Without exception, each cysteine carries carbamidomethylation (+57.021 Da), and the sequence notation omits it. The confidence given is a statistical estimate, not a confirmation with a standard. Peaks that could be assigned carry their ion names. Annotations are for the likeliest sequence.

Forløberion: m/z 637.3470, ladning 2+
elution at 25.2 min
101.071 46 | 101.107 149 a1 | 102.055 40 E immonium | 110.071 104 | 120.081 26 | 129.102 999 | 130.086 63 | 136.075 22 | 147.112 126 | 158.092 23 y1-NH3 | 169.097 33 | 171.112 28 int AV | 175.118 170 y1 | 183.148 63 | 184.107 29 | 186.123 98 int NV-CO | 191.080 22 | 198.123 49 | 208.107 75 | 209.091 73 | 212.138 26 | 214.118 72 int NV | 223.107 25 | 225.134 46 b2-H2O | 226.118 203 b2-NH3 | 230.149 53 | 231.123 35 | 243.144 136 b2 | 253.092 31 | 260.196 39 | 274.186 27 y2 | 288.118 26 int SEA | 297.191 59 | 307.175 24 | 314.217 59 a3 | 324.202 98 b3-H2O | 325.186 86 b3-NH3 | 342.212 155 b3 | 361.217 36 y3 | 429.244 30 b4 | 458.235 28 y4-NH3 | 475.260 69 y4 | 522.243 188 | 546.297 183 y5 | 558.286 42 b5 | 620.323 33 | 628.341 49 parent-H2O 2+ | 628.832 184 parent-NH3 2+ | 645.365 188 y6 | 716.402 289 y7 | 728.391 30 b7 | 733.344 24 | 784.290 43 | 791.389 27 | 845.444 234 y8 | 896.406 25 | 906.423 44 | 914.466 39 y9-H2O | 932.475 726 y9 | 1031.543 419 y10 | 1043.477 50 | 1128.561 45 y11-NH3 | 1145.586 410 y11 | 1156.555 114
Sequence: KNVSEAVANSVR
Conf.: 0.99
PTMs: none
Formula: C52H92N18O19
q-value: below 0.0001
Residues whose order the peaks leave open: none

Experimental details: The specimen is from Sparus aurata. Conditions of this sample: material: skin mucus; treatment: hypoxia. Proteins were cut into peptides with trypsin. Spectrometer: Q Exactive.